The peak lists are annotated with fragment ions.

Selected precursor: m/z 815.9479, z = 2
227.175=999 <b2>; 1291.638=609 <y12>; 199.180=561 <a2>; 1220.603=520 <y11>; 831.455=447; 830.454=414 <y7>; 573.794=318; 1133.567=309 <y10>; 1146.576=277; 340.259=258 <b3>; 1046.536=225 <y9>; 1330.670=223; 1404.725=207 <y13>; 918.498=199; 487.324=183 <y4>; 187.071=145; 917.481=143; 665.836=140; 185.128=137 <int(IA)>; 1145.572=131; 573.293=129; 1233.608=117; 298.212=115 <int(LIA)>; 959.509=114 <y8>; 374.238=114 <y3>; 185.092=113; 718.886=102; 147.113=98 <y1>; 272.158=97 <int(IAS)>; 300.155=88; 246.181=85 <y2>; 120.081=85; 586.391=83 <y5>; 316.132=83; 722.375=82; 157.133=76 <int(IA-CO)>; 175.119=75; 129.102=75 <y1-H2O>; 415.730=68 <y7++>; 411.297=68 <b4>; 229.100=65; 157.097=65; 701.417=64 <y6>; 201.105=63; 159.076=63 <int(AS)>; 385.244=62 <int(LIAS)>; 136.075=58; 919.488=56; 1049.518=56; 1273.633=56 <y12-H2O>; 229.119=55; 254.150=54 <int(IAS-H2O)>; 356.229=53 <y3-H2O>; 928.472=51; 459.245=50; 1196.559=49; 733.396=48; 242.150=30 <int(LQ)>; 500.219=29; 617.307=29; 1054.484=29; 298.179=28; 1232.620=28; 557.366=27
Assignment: LLIASSSEEDVLQVK
Match probability: 0.99
Modified residues: none; Elemental formula: C71H123N17O26; Monoisotopic mass: 1629.8825 Da; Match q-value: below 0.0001; From protein: Transcriptional regulator, XRE family (Pden_0477, A1AZ95); Protein positions: 187-201; Protein's organism: Paracoccus denitrificans

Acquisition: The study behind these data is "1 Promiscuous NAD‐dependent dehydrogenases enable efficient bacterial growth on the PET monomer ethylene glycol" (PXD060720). Source species: Paracoccus denitrificans SD1. Conditions of this sample: material: cells. The enzyme used for digestion was trypsin. Measured on Orbitrap Exploris 480 (HCD).